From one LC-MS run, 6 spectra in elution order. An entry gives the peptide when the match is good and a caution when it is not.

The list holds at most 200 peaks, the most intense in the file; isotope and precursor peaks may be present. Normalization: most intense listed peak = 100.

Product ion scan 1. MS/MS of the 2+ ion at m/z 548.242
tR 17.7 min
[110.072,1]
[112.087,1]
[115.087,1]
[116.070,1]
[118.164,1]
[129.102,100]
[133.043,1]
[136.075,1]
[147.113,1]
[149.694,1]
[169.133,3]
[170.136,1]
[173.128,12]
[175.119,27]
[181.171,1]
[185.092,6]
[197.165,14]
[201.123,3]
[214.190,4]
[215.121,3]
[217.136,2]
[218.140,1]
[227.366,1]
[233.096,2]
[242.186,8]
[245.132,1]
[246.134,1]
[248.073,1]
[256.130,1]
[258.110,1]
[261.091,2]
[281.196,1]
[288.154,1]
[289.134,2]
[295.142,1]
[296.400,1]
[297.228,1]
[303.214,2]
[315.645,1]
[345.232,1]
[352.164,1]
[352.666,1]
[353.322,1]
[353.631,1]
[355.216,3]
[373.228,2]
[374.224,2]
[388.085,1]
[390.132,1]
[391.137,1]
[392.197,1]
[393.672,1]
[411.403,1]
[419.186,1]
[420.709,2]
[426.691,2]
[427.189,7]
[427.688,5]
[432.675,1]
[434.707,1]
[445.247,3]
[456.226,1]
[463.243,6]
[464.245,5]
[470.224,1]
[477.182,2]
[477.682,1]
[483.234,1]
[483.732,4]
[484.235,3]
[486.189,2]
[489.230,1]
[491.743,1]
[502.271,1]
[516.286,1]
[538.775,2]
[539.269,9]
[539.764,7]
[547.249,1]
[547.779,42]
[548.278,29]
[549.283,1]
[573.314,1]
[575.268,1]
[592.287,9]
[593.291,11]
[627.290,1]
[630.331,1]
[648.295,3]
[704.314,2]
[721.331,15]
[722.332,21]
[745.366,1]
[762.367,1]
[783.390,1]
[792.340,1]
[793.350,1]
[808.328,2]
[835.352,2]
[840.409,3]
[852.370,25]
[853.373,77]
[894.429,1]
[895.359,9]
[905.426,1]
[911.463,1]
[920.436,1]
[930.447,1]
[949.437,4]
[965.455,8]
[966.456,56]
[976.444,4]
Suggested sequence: SLSC(+57.02)TQEDR (less likely)
Peak identities: y1 +R 175.119, y3 +ED 419.186, y5 +TQ 648.295, y6 +C(+57.02) 808.328, y7 +S 895.359, b2 +SL 201.123, b3 +S 288.154, y5-H2O(2+) 315.645, a2 173.128, immonium R-NH3 112.087, immonium C(cam) 133.043

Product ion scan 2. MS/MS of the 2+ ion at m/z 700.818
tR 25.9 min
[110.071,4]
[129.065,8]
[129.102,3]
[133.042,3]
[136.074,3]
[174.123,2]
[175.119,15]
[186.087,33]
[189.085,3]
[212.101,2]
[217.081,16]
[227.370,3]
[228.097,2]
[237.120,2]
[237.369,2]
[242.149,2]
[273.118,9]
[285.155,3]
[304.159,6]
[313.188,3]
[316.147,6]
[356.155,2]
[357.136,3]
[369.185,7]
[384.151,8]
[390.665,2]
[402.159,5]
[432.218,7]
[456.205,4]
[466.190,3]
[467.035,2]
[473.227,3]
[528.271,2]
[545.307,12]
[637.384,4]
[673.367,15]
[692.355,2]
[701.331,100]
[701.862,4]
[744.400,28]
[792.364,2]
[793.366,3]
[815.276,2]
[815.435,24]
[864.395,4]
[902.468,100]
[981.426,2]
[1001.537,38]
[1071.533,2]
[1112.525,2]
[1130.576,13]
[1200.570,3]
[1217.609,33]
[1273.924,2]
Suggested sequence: no peptide assigned

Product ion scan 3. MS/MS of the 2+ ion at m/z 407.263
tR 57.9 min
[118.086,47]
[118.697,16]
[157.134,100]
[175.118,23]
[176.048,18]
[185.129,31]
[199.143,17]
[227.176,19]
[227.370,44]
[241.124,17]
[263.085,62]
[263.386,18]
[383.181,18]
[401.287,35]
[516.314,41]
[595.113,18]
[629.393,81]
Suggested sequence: ALLDIIR (more likely than not)
Peak identities: y1 +R 175.118, y3 +II 401.287, y4 +D 516.314, y5 +L 629.393, b2 +AL 185.129, a2 157.134, int LL 227.176

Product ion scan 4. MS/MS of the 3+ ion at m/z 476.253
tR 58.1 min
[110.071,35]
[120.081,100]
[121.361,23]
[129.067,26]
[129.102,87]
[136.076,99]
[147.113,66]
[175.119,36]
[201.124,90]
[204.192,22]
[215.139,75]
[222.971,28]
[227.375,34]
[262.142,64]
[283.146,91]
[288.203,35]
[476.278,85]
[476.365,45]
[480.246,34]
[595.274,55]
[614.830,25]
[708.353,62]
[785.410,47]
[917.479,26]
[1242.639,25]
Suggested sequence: no peptide assigned

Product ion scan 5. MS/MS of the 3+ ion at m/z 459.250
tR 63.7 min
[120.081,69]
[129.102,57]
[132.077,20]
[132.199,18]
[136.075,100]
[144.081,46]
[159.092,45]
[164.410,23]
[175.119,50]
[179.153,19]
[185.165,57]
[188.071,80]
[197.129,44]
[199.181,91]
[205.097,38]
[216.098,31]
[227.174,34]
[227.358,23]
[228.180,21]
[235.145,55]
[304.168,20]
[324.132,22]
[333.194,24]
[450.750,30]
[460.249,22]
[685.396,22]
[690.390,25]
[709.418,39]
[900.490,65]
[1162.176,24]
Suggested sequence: none found

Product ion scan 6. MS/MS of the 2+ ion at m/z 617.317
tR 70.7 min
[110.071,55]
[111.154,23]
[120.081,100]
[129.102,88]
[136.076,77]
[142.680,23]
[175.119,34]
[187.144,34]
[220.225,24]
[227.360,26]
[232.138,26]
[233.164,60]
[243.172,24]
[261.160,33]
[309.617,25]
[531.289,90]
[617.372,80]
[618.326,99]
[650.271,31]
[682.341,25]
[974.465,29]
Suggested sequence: unknown

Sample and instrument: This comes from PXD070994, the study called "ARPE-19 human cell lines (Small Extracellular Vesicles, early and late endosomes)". Sample from Homo sapiens. Recorded for this sample: strain: ARPE-19; material: late endosomes; genotype: wild type. The peptides result from digestion with trypsin. The spectra were recorded on Q Exactive HF.